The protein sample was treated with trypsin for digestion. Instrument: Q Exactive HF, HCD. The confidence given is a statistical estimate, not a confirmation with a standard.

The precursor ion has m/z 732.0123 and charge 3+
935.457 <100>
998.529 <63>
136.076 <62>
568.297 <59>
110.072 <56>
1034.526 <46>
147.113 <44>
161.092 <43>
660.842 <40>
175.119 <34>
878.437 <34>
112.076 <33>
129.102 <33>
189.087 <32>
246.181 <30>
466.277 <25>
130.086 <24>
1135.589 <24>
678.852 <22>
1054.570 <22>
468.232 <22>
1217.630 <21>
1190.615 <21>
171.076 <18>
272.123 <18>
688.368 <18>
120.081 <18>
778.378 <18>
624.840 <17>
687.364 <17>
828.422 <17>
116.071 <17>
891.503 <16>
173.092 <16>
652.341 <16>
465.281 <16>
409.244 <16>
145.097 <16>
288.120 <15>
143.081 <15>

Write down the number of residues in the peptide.
Number of residues: 19.

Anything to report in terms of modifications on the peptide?
Yes. What should be reported: oxidation on M8 and formylation on K10.

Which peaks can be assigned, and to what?
175.119  y1
466.277  y3
652.341  y5
878.437  y7
935.457  y8
468.232  y8++
1034.526  y9
1190.615  y10
778.378  y13++
189.087  b2
171.076  b2-H2O
272.123  b3-H2O
161.092  a2
145.097  internal TA-CO
173.092  internal TA
288.120  internal TAD
120.081  Imm-F
136.076  Imm-Y

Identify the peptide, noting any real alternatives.
TSTADYAM[Oxidation]FK[Formyl]VGPEADKYR
Probability: 90%
Alternatives: none found